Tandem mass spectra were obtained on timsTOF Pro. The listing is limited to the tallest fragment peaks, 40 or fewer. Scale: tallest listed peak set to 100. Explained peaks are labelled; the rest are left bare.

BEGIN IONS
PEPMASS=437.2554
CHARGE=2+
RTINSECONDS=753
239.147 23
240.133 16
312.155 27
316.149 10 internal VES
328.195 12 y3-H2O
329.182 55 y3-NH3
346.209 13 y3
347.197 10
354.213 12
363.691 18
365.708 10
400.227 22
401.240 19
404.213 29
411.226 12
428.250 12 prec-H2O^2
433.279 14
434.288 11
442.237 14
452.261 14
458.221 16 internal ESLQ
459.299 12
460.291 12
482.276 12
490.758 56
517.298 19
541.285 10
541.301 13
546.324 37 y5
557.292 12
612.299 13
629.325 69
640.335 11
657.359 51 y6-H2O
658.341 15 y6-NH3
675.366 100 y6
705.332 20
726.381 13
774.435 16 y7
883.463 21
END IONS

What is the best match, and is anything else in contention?
VVESLQKA
Confidence in the match: 99%

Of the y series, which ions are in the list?
y3, y5, y6 and y7.

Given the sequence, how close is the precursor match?
Theoretical m/z 437.2556; mass error -0.6 ppm.

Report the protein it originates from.
Peroxiredoxin (LOC101498199, A0A1S2YLK9, Cicer arietinum), residues 158 to 165; it is shared, with other genes numbering 1.